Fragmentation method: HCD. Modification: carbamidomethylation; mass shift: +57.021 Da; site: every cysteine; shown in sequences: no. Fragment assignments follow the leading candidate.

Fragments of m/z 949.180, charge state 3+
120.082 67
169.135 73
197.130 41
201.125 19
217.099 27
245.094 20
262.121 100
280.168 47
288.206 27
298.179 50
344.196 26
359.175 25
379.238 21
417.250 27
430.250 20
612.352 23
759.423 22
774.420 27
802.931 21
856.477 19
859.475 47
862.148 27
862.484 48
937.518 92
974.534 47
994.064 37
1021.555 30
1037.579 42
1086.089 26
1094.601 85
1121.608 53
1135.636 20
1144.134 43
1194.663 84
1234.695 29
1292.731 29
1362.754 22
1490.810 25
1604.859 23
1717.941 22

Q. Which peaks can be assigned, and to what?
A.
mz,ion
288.206,y(2)
417.250,y(3)
774.420,y(6)
974.534,y(8)
1121.608,y(9)
1234.695,y(10)
1362.754,y(11)
1490.810,y(13)
1604.859,y(14)
802.931,y(14)(2+)
1717.941,y(15)
859.475,y(15)(2+)
937.518,y(17)(2+)
994.064,y(18)(2+)
1037.579,y(19)(2+)
1094.601,y(20)(2+)
1144.134,y(21)(2+)
1194.663,y(22)(2+)
1292.731,y(24)(2+)
862.148,y(24)(3+)
262.121,b(2)
359.175,b(3)
1086.089,y(20)-NH3(2+)
245.094,b(2)-NH3
169.135,internal PV-CO
197.130,internal PV
201.125,internal VT
280.168,internal PVT-H2O
298.179,internal PVT
120.082,F immonium
862.484,y(24)(3+)+i

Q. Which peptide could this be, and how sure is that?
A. FNPVTVNSLGVLNGAQLFSLNKDELR
Chance of being right: 90%